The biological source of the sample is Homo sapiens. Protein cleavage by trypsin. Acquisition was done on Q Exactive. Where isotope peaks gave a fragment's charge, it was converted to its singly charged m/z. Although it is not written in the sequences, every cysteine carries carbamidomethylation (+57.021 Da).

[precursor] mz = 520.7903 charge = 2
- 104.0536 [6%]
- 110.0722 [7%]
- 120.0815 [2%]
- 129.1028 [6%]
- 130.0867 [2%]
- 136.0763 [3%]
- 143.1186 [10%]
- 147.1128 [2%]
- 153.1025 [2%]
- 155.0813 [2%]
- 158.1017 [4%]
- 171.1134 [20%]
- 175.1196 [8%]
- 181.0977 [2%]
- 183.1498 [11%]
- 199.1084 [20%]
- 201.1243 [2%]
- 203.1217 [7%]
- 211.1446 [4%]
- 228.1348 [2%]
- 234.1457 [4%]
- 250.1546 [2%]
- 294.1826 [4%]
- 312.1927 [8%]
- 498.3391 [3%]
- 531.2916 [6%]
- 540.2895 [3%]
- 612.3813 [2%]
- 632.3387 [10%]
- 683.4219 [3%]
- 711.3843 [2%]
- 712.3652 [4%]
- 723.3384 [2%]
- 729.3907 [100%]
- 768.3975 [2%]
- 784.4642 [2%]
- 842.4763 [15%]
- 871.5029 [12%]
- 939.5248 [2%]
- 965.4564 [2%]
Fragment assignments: y6 = 729.3907 | b2 = 199.1084 | a2 = 171.1134 | y7 = 842.4763 | internal PL-CO = 183.1498 | y5 = 632.3387 | b3 = 312.1927 | y1 = 175.1196 | y4 = 531.2916 | b3-H2O = 294.1826 | internal PL = 211.1446 | y6-NH3 = 712.3652 | y8 = 939.5248 | y6-H2O = 711.3843 | b2-H2O = 181.0977 | internal LN = 228.1348
Peptide: TPLPTLNER (secure)
Bonds covered: 6 of 8; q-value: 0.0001; Protein: Serine/threonine-protein kinase MARK2 (MARK2, Q7KZI7); Location: 6-14; Species: Homo sapiens; Precursor neutral mass: 1039.566 Da